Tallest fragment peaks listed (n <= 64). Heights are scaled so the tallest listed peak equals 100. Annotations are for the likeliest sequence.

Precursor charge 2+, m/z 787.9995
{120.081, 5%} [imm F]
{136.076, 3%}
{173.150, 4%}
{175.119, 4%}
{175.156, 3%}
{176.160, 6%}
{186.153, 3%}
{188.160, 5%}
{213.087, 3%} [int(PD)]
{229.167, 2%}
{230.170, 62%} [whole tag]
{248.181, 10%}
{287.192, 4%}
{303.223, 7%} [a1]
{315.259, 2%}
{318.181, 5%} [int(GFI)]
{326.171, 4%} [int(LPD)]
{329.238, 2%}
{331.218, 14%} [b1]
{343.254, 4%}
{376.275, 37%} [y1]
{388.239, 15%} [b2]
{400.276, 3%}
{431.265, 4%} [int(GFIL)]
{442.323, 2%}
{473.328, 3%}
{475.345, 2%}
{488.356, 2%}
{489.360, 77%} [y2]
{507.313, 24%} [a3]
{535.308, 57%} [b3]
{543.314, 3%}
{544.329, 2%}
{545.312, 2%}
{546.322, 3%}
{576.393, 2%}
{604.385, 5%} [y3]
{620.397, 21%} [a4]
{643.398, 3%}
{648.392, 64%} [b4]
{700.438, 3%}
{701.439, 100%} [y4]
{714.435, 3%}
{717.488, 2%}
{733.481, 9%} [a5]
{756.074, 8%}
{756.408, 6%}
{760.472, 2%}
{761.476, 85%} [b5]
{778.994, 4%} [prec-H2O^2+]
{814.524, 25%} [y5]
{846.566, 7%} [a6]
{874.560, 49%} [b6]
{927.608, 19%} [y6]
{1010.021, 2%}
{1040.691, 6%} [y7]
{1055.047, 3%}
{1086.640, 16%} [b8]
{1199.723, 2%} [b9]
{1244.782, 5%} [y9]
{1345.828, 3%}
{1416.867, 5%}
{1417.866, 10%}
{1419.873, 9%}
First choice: [TMT6plex]-TGFILLPDLK[TMT6plex]
Confidence: very strong
Mods: a TMT 6/10/11-plex tag on the N-terminus and a TMT 6/10/11-plex tag on K10
Elemental formula: C70[13C]8H129N13[15N]2O18
Precursor mass error: -0.3 ppm
Cleavages seen: 9 of 9
Protein: m7GpppX diphosphatase (Dcps, Q9VNH5)
Measured neutral mass: 1573.984 Da
Order not shown by the fragments: none

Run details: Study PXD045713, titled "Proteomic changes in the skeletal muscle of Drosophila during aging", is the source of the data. The sample was obtained from Drosophila melanogaster. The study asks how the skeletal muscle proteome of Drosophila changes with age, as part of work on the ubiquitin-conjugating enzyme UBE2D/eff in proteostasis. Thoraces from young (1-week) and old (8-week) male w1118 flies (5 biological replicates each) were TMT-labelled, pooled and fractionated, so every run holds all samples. Sample details: run type: fraction series; strain: w1118; material: thorax (skeletal muscle), male; mixed conditions: age 1 week and 8 weeks; fraction: 15. Proteolysis: trypsin. Instrument = Orbitrap Fusion; fragmentation = HCD.